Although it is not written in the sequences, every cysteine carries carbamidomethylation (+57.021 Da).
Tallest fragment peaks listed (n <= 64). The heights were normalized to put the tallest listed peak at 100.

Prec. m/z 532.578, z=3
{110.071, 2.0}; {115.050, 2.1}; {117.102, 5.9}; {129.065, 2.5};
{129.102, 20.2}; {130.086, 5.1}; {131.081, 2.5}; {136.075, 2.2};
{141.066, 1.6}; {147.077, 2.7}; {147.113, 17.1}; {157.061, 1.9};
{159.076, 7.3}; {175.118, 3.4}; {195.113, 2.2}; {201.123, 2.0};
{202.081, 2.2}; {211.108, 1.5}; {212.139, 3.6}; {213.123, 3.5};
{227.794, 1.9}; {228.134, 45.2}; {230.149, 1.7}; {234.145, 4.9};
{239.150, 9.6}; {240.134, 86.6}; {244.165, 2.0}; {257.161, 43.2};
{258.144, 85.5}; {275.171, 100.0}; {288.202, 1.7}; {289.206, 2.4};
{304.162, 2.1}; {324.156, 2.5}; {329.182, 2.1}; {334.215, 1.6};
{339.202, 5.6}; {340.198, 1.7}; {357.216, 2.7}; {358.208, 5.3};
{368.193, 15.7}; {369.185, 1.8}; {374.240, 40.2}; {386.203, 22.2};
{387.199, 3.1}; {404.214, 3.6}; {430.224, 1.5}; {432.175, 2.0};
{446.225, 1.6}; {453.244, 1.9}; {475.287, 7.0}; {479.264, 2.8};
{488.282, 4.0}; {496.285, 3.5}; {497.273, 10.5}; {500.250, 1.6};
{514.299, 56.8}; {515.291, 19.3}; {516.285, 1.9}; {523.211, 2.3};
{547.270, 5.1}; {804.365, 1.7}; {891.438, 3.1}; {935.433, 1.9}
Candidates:
1. SNEQM(ox)VSEKPSESK: 90%
Modifications: oxidation on M5
Chemical formula: C63H106N18O28S
Monoisotopic mass: 1594.7145 Da
Intensity explained: 9%
Backbone bonds with an ion: 5 of 13
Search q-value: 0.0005
Source protein: Calpastatin (Cast, P51125)
Position in protein: 165-178
Species: Mus musculus
Residues whose order the peaks leave open: S1-N2, E3-V6, S7-K9, P10-E12
Peaks accounted for: 129.102 -> y1-H2O; 130.086 -> y1-NH3; 147.113 -> y1; 202.081 -> b2; 234.145 -> y2; 329.182 -> y6-H2O++; 446.225 -> y8++; 547.270 -> y5; 891.438 -> y8

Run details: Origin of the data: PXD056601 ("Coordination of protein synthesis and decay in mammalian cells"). The origin of the sample is Mus musculus. Digestion: trypsin. Acquisition: HCD on Orbitrap Exploris 480.